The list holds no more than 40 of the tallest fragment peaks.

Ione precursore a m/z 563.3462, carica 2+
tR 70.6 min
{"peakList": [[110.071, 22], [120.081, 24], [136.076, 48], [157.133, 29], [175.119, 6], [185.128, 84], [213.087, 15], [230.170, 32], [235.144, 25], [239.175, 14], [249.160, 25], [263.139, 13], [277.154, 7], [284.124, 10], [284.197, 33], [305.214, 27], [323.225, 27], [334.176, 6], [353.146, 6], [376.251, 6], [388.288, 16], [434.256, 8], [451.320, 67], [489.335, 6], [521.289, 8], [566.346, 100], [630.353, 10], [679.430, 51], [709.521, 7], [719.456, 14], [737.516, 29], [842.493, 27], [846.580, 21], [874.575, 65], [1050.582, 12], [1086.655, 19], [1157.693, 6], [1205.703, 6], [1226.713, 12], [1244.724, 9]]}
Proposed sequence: LAVYIDK(+304.21) (very high)
Formula: C47[13C]7H89N9[15N]2O14; Calculated monoisotopic mass: 1124.6766 Da; Mass error: +1.1 ppm; Matched intensity: 57%
Fragment annotation: y2 at 566.346, b2 at 185.128, y1 at 451.320, y3 at 679.430, Y immonium at 136.076, b3 at 284.197, a2 at 157.133, cleaved tag at 305.214, y4 at 842.493, int(YI-CO) at 249.160, int(VY-CO) at 235.144, int(VY) at 263.139, int(YI) at 277.154, int(AVY) at 334.176

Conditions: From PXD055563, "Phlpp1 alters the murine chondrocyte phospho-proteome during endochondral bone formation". The material is from Mus musculus. The sample: material: chondrocytes; extract: total protein (unenriched); fraction: 04. The digest was prepared with trypsin. MS/MS acquired on Orbitrap Fusion Lumos.